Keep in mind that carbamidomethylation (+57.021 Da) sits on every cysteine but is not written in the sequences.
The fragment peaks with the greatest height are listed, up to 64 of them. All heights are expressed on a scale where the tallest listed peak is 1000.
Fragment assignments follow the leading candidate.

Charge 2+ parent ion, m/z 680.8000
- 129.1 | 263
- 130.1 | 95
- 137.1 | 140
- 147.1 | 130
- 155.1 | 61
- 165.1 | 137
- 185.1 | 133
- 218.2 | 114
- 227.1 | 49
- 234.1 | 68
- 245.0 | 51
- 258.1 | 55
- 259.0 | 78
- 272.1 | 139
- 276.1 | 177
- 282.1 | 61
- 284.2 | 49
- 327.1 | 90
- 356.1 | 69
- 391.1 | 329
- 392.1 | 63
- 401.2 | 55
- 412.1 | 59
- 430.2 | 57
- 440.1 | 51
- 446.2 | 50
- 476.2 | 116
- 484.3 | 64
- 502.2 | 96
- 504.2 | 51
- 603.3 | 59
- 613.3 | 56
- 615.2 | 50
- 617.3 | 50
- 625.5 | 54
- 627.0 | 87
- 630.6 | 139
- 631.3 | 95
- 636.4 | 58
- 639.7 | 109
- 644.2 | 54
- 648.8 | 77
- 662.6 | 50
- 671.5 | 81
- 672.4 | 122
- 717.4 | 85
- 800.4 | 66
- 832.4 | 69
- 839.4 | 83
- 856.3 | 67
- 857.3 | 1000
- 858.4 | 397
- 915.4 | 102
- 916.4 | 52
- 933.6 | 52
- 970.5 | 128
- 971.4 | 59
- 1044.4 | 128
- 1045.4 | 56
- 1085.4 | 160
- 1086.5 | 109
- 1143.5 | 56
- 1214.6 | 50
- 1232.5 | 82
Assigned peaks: 185.1 is y1, 272.1 is y2, 401.2 is y3, 502.2 is y4, 857.3 is y7, 970.5 is y8, 1085.4 is y9, 276.1 is b2, 391.1 is b3, 504.2 is b4, 613.3 is y5-H2O, 839.4 is y7-H2O, 258.1 is b2-H2O, 259.0 is b2-NH3, 476.2 is a4, 392.1 is b3 isotope, 858.4 is y7 isotope, 971.4 is y8 isotope, 1086.5 is y9 isotope
Peptide: M[+15.9949]QDIPEETESR[+10.0083] (99%)
Modifications: oxidation on M1 and a heavy SILAC label on R11
Calculated monoisotopic mass: 1359.5852 Da
Bonds covered: 7 of 10
Protein match: Rho guanine nucleotide exchange factor 2 (ARHGEF2, Q92974)
Stretches of unproven order: M1-Q2, P5-E7

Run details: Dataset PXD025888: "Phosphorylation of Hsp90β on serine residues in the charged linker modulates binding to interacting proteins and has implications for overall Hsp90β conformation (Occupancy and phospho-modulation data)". Source organism: Homo sapiens. The data come from Orbitrap Fusion. The fragment scans are low resolution (about ±0.5 m/z).